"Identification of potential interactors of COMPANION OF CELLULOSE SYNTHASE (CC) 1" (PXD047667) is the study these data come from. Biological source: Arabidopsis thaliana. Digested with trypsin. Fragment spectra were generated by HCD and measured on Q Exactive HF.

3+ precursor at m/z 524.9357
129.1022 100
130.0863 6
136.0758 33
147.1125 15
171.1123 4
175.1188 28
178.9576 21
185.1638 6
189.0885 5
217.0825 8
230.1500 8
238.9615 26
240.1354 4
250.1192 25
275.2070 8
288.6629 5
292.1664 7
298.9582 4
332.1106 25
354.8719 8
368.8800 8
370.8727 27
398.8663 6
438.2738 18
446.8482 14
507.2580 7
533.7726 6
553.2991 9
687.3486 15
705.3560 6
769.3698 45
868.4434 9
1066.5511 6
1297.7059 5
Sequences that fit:
1) TKNYPTVSEDYKK (0.99)
Calculated monoisotopic mass: 1571.7831 Da; Mass error: +1.4 ppm; Intensity explained: 60%; Protein: L-ascorbate peroxidase 1, cytosolic (APX1, Q05431); Species: Arabidopsis thaliana; Neutral mass: 1571.785 Da
Peak annotations:
129.1022	y(1)-H2O
130.0863	y(1)-NH3
136.0758	imm Y
147.1125	y(1)
230.1500	b(2)
275.2070	y(2)
332.1106	internal-SED
438.2738	y(3)
507.2580	b(4)
533.7726	y(9)^2
553.2991	y(4)
687.3486	b(6)-H2O
705.3560	b(6)
769.3698	y(6)
868.4434	y(7)
1066.5511	y(9)